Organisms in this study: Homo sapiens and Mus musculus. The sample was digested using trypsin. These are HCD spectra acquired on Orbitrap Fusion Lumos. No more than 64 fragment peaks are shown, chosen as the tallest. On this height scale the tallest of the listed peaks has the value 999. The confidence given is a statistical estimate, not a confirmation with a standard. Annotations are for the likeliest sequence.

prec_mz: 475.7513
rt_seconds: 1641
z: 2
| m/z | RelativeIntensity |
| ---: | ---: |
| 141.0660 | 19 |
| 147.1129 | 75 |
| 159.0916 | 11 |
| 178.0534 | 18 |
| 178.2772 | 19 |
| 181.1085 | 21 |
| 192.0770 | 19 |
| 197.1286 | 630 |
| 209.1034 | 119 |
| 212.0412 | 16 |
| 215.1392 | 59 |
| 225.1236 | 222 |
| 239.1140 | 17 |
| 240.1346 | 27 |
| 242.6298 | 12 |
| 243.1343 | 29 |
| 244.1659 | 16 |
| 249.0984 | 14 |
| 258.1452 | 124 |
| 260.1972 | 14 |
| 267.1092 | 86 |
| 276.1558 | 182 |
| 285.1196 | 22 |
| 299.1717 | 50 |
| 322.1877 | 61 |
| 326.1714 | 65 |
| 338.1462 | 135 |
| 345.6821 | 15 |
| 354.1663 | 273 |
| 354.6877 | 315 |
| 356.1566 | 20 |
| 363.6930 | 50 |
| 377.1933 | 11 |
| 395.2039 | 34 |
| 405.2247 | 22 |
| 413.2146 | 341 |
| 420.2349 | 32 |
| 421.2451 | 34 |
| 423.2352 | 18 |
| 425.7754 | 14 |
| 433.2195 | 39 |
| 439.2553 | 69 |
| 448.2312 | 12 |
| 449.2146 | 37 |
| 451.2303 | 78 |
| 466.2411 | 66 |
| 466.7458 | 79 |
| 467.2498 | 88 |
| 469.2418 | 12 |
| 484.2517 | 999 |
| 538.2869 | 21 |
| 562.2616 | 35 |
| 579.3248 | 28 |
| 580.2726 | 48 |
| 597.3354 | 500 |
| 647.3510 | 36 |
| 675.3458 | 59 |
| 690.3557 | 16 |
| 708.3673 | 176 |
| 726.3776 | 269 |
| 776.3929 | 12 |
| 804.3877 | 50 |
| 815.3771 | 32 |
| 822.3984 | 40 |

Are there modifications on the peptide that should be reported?
Yes, the peptide has cyclisation to pyroglutamate on the N-terminus.

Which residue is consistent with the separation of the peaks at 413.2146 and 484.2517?
The residue matching the gap of 71.0371 is alanine (A), residue mass 71.0371.

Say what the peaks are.
147.1129 is y1 +K, 276.1558 is y2 +E, 413.2146 is y3 +H, 484.2517 is y4 +A, 242.6298 is y4++, 597.3354 is y5 +I, 299.1717 is y5++, 726.3776 is y6 +E, 363.6930 is y6++, 420.2349 is y7++ +L, 225.1236 is b2 +[Gln->pyro-Glu]-QL, 354.1663 is b3 +E, 467.2498 is b4 +I, 538.2869 is b5 +A, 675.3458 is b6 +H, 804.3877 is b7 +E, 258.1452 is y2-H2O, 395.2039 is y3-H2O, 466.2411 is y4-H2O, 579.3248 is y5-H2O, 708.3673 is y6-H2O, 354.6877 is y6-H2O++, 197.1286 is a2, 326.1714 is a3, 439.2553 is a4, 647.3510 is a6, 776.3929 is a7, 466.7458 is p-H2O++, 181.1085 is internal AH-CO, 209.1034 is internal AH, 215.1392 is internal LE-CO, 239.1140 is internal HE-CO, 243.1343 is internal LE, 249.0984 is internal HE-H2O, 267.1092 is internal HE, 322.1877 is internal IAH, 338.1462 is internal AHE, 451.2303 is internal EIAH

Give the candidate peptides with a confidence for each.
[Gln->pyro-Glu]-QLEIAHEK
Probability correct: 99%

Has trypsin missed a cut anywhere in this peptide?
Count: 0.

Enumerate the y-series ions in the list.
y1, y2, y3, y4, y5, y6 and y7.

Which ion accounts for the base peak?
At m/z 484.2517 the ion is y4, which denotes the last 4 residues (AHEK), charge 1+.